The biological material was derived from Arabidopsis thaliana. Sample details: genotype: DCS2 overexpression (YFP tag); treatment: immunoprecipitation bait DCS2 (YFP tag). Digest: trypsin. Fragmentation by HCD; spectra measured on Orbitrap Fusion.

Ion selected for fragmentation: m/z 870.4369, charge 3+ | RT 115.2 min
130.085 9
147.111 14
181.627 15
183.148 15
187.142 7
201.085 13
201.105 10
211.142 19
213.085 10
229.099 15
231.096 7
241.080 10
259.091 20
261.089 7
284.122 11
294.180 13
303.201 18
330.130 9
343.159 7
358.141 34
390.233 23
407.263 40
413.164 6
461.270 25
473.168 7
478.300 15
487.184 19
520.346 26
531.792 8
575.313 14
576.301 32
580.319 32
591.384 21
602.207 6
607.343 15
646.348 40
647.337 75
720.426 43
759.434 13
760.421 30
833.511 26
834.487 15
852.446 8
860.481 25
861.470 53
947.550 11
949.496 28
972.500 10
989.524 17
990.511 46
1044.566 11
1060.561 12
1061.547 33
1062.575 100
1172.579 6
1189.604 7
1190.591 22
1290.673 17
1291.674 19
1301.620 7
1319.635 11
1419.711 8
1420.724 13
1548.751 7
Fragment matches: 130.085 [y1-NH3]; 147.111 [y1]; 183.148 [a2]; 201.085 [int(AE)]; 201.105 [int(PM-CO)]; 211.142 [b2]; 213.085 [int(DP)]; 229.099 [int(PM)]; 231.096 [int(ET)]; 241.080 [int(EE-H2O)]; 259.091 [int(EE)]; 261.089 [int(ME)]; 294.180 [int(PPV)]; 303.201 [y3]; 330.130 [int(EEA)]; 343.159 [int(LND)]; 358.141 [int(PME)]; 390.233 [y4]; 407.263 [b4]; 461.270 [y5]; 473.168 [int(DPME)]; 478.300 [int(PPVLA)]; 487.184 [int(PMEE)]; 520.346 [b5]; 576.301 [y6]; 591.384 [b6]; 607.343 [int(PPVLAE)]; 647.337 [y7]; 720.426 [b7]; 760.421 [y8]; 833.511 [b8]; 861.470 [y9]; 947.550 [b9]; 972.500 [y10-H2O]; 990.511 [y10]; 1044.566 [b10-H2O]; 1061.547 [y11]; 1062.575 [b10]; 1172.579 [y12-H2O]; 1190.591 [y12]; 1290.673 [b12]; 1291.674 [b12 iso1]; 1301.620 [y13-H2O]; 1319.635 [y13]; 1419.711 [b13]; 1420.724 [b13 iso1]; 1548.751 [b14]
Matches:
1) IPPVLAELNDPMEEAETIAN(+0.98)ASGVK - 0.70